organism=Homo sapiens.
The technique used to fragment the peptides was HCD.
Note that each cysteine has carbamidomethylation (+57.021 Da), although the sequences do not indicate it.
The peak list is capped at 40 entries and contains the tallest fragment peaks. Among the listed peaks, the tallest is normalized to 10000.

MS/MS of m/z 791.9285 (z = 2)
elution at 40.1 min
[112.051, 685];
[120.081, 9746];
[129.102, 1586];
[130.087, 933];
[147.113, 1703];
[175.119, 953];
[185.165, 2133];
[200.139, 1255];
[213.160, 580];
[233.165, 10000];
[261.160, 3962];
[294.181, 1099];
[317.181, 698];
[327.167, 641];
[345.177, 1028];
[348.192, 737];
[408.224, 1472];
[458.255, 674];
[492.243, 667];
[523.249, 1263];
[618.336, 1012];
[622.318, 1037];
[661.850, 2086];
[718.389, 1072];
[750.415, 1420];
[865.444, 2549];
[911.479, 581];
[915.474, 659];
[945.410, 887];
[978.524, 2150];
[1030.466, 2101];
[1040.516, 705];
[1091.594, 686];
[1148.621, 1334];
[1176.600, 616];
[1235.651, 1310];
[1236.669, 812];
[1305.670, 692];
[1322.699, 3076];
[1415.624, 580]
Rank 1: FLSSGLIDKVDNFK
Posterior probability: 0.99
Source protein: Transmembrane protein 43 (TMEM43, Q9BTV4); Position in protein: 191-204; Organism: Homo sapiens; Measured neutral mass: 1581.842 Da
Peak identities: [(147.113, "y1"), (294.181, "y2"), (408.224, "y3"), (523.249, "y4"), (622.318, "y5"), (750.415, "y6"), (865.444, "y7"), (978.524, "y8"), (1091.594, "y9"), (1148.621, "y10"), (1235.651, "y11"), (618.336, "y11^2+"), (1322.699, "y12"), (661.850, "y12^2+"), (718.389, "y13^2+"), (261.160, "b2"), (348.192, "b3"), (492.243, "b5"), (129.102, "y1-18"), (130.087, "y1-17"), (1305.670, "y12-17"), (233.165, "a2"), (345.177, "LSSG internal"), (120.081, "imm. F")]